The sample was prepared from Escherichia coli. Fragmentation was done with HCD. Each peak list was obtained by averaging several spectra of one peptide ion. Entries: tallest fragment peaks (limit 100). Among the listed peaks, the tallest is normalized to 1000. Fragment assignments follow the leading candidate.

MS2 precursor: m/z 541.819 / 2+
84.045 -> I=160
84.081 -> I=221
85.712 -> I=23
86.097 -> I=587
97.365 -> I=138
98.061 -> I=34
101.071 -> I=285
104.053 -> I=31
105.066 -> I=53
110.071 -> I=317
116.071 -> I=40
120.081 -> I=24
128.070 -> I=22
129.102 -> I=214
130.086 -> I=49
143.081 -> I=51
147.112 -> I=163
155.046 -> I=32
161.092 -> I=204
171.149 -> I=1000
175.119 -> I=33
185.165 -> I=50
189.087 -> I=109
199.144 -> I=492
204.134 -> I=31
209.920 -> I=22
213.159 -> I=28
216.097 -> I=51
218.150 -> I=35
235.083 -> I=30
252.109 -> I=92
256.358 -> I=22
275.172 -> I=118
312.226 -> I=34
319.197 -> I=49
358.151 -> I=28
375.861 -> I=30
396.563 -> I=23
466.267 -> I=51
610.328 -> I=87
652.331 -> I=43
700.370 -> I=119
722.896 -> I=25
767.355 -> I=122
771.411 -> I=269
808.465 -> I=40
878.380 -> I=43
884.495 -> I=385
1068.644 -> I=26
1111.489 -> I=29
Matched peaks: imm K-NH3 84.081 | imm L/I 86.097 | y1-H2O 129.102 | y1-NH3 130.086 | y1 147.112 | a2 171.149 | int(VI-CO) 185.165 | b2 199.144 | y2 204.134 | int(VI) 213.159 | y3 275.172 | b3 312.226 | y7 700.370 | y8 771.411 | b8 808.465 | y9 884.495
Best candidate: VVIAGRPN(+0.98)AGK (confident)
Elemental formula: C47H83N15O14
Theoretical neutral mass: 1081.6244 Da
Matched intensity: 62%
Source protein: tRNA modification GTPase MnmE (mnmE, P25522)
Taxon: Escherichia coli
Order not shown by the fragments: G5-N8